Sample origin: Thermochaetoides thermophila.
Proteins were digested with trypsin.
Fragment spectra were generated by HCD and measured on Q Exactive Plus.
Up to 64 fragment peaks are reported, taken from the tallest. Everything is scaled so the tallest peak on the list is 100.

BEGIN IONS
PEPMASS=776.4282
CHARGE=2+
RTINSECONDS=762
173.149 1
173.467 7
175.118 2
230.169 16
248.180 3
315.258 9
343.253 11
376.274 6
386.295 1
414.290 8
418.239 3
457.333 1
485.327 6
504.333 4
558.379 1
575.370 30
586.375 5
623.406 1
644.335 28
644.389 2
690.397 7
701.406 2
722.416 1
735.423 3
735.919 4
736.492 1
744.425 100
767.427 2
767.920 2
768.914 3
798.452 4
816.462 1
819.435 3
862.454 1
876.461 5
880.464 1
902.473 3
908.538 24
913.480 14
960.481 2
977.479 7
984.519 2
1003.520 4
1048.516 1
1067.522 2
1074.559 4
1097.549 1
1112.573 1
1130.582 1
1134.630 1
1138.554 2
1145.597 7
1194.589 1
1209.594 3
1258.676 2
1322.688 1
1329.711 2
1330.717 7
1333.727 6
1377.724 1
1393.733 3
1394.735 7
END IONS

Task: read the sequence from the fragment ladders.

At charge 2+, a precursor m/z of 776.4282 gives a neutral mass of 1550.842 Da.

The y-ion series, read from the C-terminus, with a start of 19.018 (water plus a proton):
y1 376.274: +357.256 = K(+229.16)
y2 504.333: +128.059 = Q
y3 575.370: +71.037 = A
y4 690.397: +115.027 = perhaps D
y5 819.435: +129.038 = E
y7 1067.522: +248.087 = perhaps M(+15.99) + T (order unknown)
y8 1138.554: +71.032 = A
y9 1209.594: +71.040 = A
Remaining mass between the last y ion and MH+: 342.26 = L/I with the terminal +229.16

Here is the b series, read from the N-terminus and starting from a proton (1.007):
b1 343.253: +342.246 = L/I with the terminal +229.16
b2 414.290: +71.037 = A
b3 485.327: +71.037 = A
b4 586.375: +101.048 = T
b6 862.454: +276.079 = perhaps E + M(+15.99) (order unknown)
b7 977.479: +115.025 = perhaps D
b8 1048.516: +71.037 = A
Going from the last b ion to the whole peptide (MH+ minus water): 485.32 = perhaps K(+229.16) + Q (order unknown)

Given the precursor mass, the b ion at 586.375 and the y ion at 819.435 break bonds that are 147.05 apart: M(+15.99)

What the steps support is [TMT6plex]-LAATM[Oxidation]E[115.025]AQK[TMT6plex]; they leave the rest open. I and L are not distinguished.

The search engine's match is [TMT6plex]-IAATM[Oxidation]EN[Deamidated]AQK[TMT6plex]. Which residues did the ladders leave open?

N[Deamidated] accounts for the 115.025 gap (calc. 115.027).
Its calculated mass is 1550.838 Da, and the precursor gives 1550.842.

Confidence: confident
Interpreted peaks: y_1 at 376.27 | y_2 at 504.33 | y_3 at 575.37 | y_4 at 690.40 | y_5 at 819.44 | y_7 at 1067.52 | y_8 at 1138.55 | y_9 at 1209.59 | b_1 at 343.25 | b_2 at 414.29 | b_3 at 485.33 | b_4 at 586.38 | b_6 at 862.45 | b_7 at 977.48 | b_8 at 1048.52 | y_6-CH4SO at 902.47 | y_7-CH4SO at 1003.52 | y_8-CH4SO at 1074.56 | y_9-CH4SO at 1145.60 | b_6-CH4SO at 798.45 | b_7-CH4SO at 913.48 | b_8-CH4SO at 984.52 | b_9-CH4SO at 1112.57 | a_1 at 315.26 | a_2 at 386.30 | a_3 at 457.33 | a_4 at 558.38 | parent-CH4SO 2+ at 744.43 | whole tag at 230.17